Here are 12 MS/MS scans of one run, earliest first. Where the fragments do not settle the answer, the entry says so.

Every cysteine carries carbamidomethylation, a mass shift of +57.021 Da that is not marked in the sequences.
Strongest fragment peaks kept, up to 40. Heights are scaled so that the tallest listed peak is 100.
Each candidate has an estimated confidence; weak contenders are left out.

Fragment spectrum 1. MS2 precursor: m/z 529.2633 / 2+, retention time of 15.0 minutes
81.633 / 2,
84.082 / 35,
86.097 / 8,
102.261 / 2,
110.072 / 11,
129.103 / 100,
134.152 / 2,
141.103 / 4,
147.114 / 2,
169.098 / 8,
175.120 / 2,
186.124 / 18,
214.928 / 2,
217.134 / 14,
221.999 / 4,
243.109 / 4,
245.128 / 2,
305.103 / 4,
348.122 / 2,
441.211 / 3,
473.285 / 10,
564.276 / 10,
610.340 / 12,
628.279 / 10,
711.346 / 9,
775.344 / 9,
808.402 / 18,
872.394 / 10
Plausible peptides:
- GKPFGM[Oxidation]GGYK: 90%
Fragment assignments: 84.082 [imm(K-NH3)]; 129.103 [y1-H2O]; 147.114 [y1]; 169.098 [b2-NH3]; 186.124 [b2]; 564.276 [y6-CH4SO]; 628.279 [y6]; 711.346 [y7-CH4SO]; 775.344 [y7]; 808.402 [y8-CH4SO]; 872.394 [y8]

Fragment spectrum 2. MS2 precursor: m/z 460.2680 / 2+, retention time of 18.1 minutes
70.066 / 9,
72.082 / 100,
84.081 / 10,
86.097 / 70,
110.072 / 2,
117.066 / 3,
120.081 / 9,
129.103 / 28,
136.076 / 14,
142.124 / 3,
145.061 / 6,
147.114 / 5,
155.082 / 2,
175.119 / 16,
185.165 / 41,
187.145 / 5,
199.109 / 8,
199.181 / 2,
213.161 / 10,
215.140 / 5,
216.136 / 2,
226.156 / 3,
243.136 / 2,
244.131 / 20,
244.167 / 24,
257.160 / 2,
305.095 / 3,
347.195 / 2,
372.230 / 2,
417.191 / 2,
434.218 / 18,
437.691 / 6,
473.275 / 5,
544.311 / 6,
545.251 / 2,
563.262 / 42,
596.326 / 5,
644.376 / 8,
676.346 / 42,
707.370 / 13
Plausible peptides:
- VLYATGAPK: 99%
Fragment assignments: 70.066 [imm(P)]; 72.082 [imm(V)]; 84.081 [imm(K-NH3)]; 86.097 [imm(L/I)]; 129.103 [y1-H2O]; 136.076 [imm(Y)]; 147.114 [y1]; 185.165 [a2]; 213.161 [b2]; 226.156 [y2-H2O]; 244.167 [y2]; 372.230 [y4]; 473.275 [y5]; 544.311 [y6]; 707.370 [y7]

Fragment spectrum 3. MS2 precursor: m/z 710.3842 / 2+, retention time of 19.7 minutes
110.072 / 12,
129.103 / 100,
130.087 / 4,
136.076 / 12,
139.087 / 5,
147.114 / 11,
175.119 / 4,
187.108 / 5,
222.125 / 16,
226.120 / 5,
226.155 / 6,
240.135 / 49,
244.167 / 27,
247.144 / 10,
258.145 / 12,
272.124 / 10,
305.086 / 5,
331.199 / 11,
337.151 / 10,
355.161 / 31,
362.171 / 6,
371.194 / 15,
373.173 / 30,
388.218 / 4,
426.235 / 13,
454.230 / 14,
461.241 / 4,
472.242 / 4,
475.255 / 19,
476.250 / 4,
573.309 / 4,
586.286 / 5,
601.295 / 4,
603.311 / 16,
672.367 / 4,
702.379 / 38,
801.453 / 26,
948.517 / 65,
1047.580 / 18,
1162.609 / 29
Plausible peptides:
- EKDVFVVQSGSPK: 99%
Fragment assignments: 129.103 [y1-H2O]; 130.087 [y1-NH3]; 147.114 [y1]; 226.155 [y2-H2O]; 240.135 [b2-H2O]; 244.167 [y2]; 247.144 [int VF]; 258.145 [b2]; 331.199 [y3]; 355.161 [b3-H2O]; 362.171 [int DVF]; 371.194 [y4-NH3]; 373.173 [b3]; 388.218 [y4]; 454.230 [b4-H2O]; 461.241 [int DVFV]; 472.242 [b4]; 475.255 [y5]; 586.286 [y6-NH3]; 601.295 [b5-H2O]; 603.311 [y6]; 702.379 [y7]; 801.453 [y8]; 948.517 [y9]; 1047.580 [y10]; 1162.609 [y11]

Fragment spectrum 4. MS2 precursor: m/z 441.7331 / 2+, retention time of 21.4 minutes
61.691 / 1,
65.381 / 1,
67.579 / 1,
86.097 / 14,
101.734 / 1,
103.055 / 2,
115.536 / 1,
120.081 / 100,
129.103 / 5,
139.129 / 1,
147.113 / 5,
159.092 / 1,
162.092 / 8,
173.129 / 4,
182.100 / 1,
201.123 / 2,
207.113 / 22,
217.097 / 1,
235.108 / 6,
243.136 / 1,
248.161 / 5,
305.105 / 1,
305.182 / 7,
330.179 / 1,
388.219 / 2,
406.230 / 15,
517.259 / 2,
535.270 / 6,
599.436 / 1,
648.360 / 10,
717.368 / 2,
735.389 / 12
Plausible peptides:
- FSLETGTK: 99%
Fragment assignments: 86.097 [imm(L/I)]; 120.081 [imm(F)]; 129.103 [y1-H2O]; 147.113 [y1]; 173.129 [int SL-CO]; 201.123 [int SL]; 207.113 [a2]; 217.097 [b2-H2O]; 235.108 [b2]; 243.136 [int LE]; 248.161 [y2]; 305.182 [y3]; 330.179 [b3-H2O]; 388.219 [y4-H2O]; 406.230 [y4]; 517.259 [y5-H2O]; 535.270 [y5]; 648.360 [y6]; 735.389 [y7]

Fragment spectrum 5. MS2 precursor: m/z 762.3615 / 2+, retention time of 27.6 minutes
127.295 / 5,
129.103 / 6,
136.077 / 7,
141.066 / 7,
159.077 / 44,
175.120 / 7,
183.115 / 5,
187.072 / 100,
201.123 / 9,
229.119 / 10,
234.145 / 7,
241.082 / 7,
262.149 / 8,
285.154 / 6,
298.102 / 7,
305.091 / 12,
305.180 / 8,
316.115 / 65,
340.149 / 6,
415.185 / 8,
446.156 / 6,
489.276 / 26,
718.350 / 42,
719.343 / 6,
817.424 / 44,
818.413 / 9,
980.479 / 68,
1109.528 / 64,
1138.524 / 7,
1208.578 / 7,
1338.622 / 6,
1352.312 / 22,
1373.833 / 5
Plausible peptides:
- GEEVEYVNDNLSR: 90%
Fragment assignments: 136.077 [imm(Y)]; 159.077 [a2]; 175.120 [y1]; 183.115 [int LS-H2O]; 187.072 [b2]; 201.123 [int LS]; 229.119 [int EV]; 262.149 [y2]; 298.102 [b3-H2O]; 316.115 [b3]; 415.185 [b4]; 489.276 [y4]; 718.350 [y6]; 817.424 [y7]; 980.479 [y8]; 1109.528 [y9]; 1208.578 [y10]

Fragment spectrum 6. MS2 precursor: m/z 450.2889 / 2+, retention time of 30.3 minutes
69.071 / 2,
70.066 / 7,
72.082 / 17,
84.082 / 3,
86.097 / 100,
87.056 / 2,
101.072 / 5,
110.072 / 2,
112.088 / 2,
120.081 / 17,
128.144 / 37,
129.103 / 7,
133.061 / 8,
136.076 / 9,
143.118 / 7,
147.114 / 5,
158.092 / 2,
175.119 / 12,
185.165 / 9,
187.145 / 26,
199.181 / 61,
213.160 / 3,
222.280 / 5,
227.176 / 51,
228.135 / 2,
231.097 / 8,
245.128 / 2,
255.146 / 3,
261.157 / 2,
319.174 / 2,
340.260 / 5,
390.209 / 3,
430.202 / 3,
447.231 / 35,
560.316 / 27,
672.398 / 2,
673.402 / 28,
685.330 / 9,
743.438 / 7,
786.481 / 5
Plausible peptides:
- ILIIGAGSR: 99%
Fragment assignments: 86.097 [imm(L/I)]; 112.088 [imm(R-NH3)]; 158.092 [y1-NH3]; 175.119 [y1]; 199.181 [a2]; 227.176 [b2]; 245.128 [y2-NH3]; 319.174 [y3]; 340.260 [b3]; 390.209 [y4]; 430.202 [y5-NH3]; 447.231 [y5]; 560.316 [y6]; 673.402 [y7]; 786.481 [y8]

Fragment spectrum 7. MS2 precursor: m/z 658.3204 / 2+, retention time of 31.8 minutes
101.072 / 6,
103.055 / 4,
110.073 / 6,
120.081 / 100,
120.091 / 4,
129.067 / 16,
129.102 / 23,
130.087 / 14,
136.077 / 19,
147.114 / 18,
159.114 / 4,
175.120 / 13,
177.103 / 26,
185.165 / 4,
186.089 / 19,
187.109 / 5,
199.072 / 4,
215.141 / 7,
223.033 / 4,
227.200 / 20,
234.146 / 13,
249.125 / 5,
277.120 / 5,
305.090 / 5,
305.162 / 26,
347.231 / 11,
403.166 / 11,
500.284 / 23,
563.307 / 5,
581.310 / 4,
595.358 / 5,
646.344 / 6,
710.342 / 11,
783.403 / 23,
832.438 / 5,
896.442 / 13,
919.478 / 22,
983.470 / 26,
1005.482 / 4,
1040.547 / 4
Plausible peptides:
- AGGFSSVM[Oxidation]SELSK: 90%
Fragment assignments: 101.072 [a2]; 120.081 [imm(F)]; 129.067 [b2]; 129.102 [y1-H2O]; 130.087 [y1-NH3]; 147.114 [y1]; 159.114 [int SV-CO]; 186.089 [b3]; 187.109 [int SV]; 234.146 [y2]; 347.231 [y3]; 563.307 [y5]; 646.344 [y6-CH4SO]; 710.342 [y6]; 896.442 [y8]; 919.478 [y9-CH4SO]; 983.470 [y9]

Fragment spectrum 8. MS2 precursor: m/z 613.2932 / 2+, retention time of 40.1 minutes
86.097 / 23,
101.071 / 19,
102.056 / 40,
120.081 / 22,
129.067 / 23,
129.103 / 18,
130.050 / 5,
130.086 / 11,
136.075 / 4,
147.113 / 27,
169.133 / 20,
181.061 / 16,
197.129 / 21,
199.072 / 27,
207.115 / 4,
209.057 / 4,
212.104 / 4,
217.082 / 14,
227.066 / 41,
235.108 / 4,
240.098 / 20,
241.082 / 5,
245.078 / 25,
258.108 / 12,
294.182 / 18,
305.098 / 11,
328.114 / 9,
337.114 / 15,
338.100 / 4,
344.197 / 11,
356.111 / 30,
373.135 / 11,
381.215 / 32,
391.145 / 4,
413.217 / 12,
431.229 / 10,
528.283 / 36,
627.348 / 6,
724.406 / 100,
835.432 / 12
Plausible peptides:
- EDEQPVFSFK: 99%
Fragment assignments: 101.071 [imm(Q)]; 102.056 [a1]; 120.081 [imm(F)]; 129.103 [y1-H2O]; 130.086 [y1-NH3]; 147.113 [y1]; 169.133 [int PV-CO]; 197.129 [int PV]; 207.115 [int FS-CO]; 217.082 [a2]; 227.066 [b2-H2O]; 235.108 [int FS]; 240.098 [int EQ-H2O]; 245.078 [b2]; 258.108 [int EQ]; 294.182 [y2]; 344.197 [int PVF]; 356.111 [b3-H2O]; 373.135 [int DEQ]; 381.215 [y3]; 431.229 [int PVFS]; 528.283 [y4]; 627.348 [y5]; 724.406 [y6]; 835.432 [y7-NH3]

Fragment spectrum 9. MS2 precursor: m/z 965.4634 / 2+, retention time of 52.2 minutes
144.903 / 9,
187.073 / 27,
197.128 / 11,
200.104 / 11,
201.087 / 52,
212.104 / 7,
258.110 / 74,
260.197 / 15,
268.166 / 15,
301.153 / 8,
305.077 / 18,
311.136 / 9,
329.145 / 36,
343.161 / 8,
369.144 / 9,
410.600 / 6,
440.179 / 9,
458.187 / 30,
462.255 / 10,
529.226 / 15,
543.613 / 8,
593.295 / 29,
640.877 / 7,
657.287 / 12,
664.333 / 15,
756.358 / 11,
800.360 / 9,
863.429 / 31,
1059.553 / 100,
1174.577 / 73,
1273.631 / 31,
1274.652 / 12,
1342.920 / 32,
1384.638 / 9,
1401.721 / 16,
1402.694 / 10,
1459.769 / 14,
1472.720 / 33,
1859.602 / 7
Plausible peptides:
- AGEAEAQVDPVAQAMSDIK: 99%
Fragment assignments: 187.073 [int GE]; 197.128 [int PV]; 200.104 [int AQ]; 201.087 [int EA]; 258.110 [b3]; 260.197 [y2]; 268.166 [int PVA]; 301.153 [a4]; 311.136 [b4-H2O]; 329.145 [b4]; 343.161 [int QVD]; 440.179 [b5-H2O]; 458.187 [b5]; 462.255 [y4]; 529.226 [b6]; 593.295 [y5]; 657.287 [b7]; 664.333 [y6]; 756.358 [b8]; 863.429 [y8]; 1059.553 [y10]; 1174.577 [y11]; 1273.631 [y12]; 1401.721 [y13]; 1472.720 [y14]

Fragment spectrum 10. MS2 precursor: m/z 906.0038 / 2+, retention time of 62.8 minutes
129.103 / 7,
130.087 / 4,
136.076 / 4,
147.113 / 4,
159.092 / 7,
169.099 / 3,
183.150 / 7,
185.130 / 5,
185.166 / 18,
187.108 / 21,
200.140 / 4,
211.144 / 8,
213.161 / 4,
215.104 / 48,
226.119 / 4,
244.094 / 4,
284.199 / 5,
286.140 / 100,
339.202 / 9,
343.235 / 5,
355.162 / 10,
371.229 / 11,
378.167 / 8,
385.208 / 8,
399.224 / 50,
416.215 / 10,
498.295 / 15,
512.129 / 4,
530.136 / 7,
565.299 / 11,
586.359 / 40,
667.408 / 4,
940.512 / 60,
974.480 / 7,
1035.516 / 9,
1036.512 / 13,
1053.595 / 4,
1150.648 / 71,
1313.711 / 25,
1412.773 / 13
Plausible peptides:
- DVAIVYPLPEQPIQTK: 99%
Fragment assignments: 129.103 [y1-H2O]; 130.087 [y1-NH3]; 136.076 [imm(Y)]; 147.113 [y1]; 183.150 [int PL-CO]; 185.130 [int AI]; 185.166 [int IV-CO]; 187.108 [a2]; 211.144 [int PL]; 213.161 [int IV]; 215.104 [b2]; 226.119 [int QP]; 284.199 [int VAI]; 286.140 [b3]; 339.202 [int QPI]; 355.162 [int PEQ]; 371.229 [a4]; 399.224 [b4]; 498.295 [b5]; 565.299 [int PLPEQ]; 586.359 [y5]; 940.512 [y8]; 1053.595 [y9]; 1150.648 [y10]; 1313.711 [y11]; 1412.773 [y12]

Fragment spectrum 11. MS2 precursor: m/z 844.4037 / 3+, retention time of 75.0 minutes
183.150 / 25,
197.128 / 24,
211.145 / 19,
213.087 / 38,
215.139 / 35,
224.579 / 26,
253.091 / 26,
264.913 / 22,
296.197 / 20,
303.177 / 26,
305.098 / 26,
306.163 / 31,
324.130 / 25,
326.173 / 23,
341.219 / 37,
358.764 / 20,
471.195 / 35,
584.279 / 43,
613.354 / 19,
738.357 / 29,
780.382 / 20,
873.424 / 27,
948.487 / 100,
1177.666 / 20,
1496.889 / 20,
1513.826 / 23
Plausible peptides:
- DHAFIIGCTNPDLEPLAELM[Oxidation]MK: 45%
- DHAFIIGCTNPDLEPLAELMM[Oxidation]K: 45%
Too few site-determining ions to place the modification firmly.
Fragment assignments for the leading candidate: 253.091 [b2]; 324.130 [b3]; 471.195 [b4]; 584.279 [b5]; 738.357 [y6]; 948.487 [y8]

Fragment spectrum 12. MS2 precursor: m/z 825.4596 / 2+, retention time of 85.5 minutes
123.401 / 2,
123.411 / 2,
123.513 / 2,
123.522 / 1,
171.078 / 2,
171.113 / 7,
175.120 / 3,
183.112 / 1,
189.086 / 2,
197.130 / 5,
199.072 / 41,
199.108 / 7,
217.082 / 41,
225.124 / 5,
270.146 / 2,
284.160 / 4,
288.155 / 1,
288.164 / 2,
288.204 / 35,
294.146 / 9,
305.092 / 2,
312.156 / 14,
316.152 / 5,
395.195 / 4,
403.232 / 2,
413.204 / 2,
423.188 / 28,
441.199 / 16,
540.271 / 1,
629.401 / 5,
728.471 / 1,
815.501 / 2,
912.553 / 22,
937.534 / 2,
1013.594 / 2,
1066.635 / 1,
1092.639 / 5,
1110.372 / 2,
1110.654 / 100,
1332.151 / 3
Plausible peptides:
- [Gln->pyro-Glu]-QLSEVPTPSVILDLR: 99%
Fragment assignments: 171.113 [int PT-CO]; 175.120 [y1]; 189.086 [int SE-CO]; 197.130 [a2]; 199.072 [int SE-H2O]; 199.108 [int PT]; 217.082 [int SE]; 225.124 [b2]; 284.160 [a3]; 288.204 [y2]; 294.146 [b3-H2O]; 312.156 [b3]; 316.152 [int SEV]; 403.232 [y3]; 413.204 [a4]; 423.188 [b4-H2O]; 441.199 [b4]; 540.271 [b5]; 629.401 [y5]; 728.471 [y6]; 815.501 [y7]; 912.553 [y8]; 1013.594 [y9]; 1092.639 [y10-H2O]; 1110.654 [y10]

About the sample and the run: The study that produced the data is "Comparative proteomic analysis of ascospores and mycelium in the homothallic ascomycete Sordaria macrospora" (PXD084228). The biological material was derived from Sordaria macrospora. Conditions of this sample: genotype: wild type; medium: SWG medium. The protease used was trypsin. Acquisition details: instrument Q Exactive HF, fragmentation HCD.